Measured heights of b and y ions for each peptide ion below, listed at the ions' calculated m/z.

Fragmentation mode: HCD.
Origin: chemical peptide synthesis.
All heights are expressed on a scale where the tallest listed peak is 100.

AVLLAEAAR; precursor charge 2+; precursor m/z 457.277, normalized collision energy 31
171.113	39	b(2)
175.119	8	y(1)
246.156	2	y(2)
284.197	24	b(3)
315.682	1	y(6)++
317.193	14	y(3)
397.281	2	b(4)
446.236	20	y(4)
517.273	100	y(5)
630.357	71	y(6)
743.441	67	y(7)

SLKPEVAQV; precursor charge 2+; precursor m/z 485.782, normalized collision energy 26
118.086	31	y(1)
201.123	19	b(2)
246.145	22	y(2)
317.182	7	y(3)
327.695	9	b(6)++
329.218	4	b(3)
363.213	29	b(7)++
427.243	12	b(8)++
555.314	18	b(5)
642.346	13	y(6)
654.382	100	b(6)
725.419	93	b(7)
770.441	24	y(7)
853.478	39	b(8)

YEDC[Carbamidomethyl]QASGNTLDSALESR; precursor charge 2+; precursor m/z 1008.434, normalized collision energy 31
175.119	14	y(1)
262.151	52	y(2)
293.113	24	b(2)
391.194	31	y(3)
408.140	32	b(3)
504.278	25	y(4)
568.171	9	b(4)
575.315	16	y(5)
662.347	69	y(6)
696.229	9	b(5)
724.852	1	y(14)++
767.266	9	b(6)
777.374	42	y(7)
854.299	3	b(7)
890.458	25	y(8)
991.505	30	y(9)
1105.548	18	y(10)
1162.570	59	y(11)
1249.602	100	y(12)
1320.639	65	y(13)
1448.698	14	y(14)
1608.728	4	y(15)
1723.755	4	y(16)

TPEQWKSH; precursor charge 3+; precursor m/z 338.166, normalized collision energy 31
156.077	100	y(1)
199.108	82	b(2)
243.109	93	y(2)
371.204	52	y(3)
407.696	18	y(6)++
456.222	47	y(7)++
557.283	38	y(4)
685.342	19	y(5)
814.384	29	y(6)

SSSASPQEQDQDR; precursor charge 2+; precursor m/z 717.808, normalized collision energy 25
175.119	3	y(1)
262.103	3	b(3)
290.146	3	y(2)
333.140	9	b(4)
418.204	4	y(3)
420.173	22	b(5)
508.226	42	y(8)++
533.231	3	y(4)
551.742	29	y(9)++
630.776	13	y(11)++
661.290	3	y(5)
790.333	11	y(6)
918.391	4	y(7)
1015.444	100	y(8)
1102.476	31	y(9)
1260.545	3	y(11)

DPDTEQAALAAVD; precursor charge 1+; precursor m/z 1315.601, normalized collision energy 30
213.087	16	b(2)
429.162	15	b(4)
558.204	31	b(5)
686.263	38	b(6)
757.300	82	b(7)
828.337	100	b(8)
941.421	52	b(9)
1012.458	39	b(10)
1083.495	19	b(11)

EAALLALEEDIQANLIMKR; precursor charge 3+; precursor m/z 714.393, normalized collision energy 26
175.119	2	y(1)
201.087	6	b(2)
272.124	13	b(3)
385.208	9	b(4)
434.254	2	y(3)
498.292	5	b(5)
543.826	2	y(9)++
547.338	2	y(4)
569.329	3	b(6)
601.340	2	y(10)++
665.861	8	y(11)++
682.413	1	b(7)
730.382	23	y(12)++
774.465	2	y(6)
786.924	44	y(13)++
822.443	100	y(14)++
845.503	4	y(7)
878.985	65	y(15)++
935.527	16	y(16)++
971.046	15	y(17)++
973.561	4	y(8)
1086.645	2	y(9)

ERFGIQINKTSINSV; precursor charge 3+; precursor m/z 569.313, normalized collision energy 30
118.086	47	y(1)
205.118	92	y(2)
286.151	10	b(2)
302.166	4	b(5)++
319.161	10	y(3)
366.195	26	b(6)++
422.737	7	b(7)++
433.219	3	b(3)
479.759	4	b(8)++
490.241	29	b(4)
519.277	2	y(5)
543.806	6	b(9)++
552.306	2	y(10)++
594.330	17	b(10)++
603.325	84	b(5)
637.846	30	b(11)++
694.388	28	b(12)++
731.383	100	b(6)
748.420	8	y(7)
751.410	51	b(13)++
794.926	13	b(14)++
844.468	40	b(7)
862.463	20	y(8)
958.510	35	b(8)
975.547	20	y(9)
1086.605	5	b(9)
1187.653	2	b(10)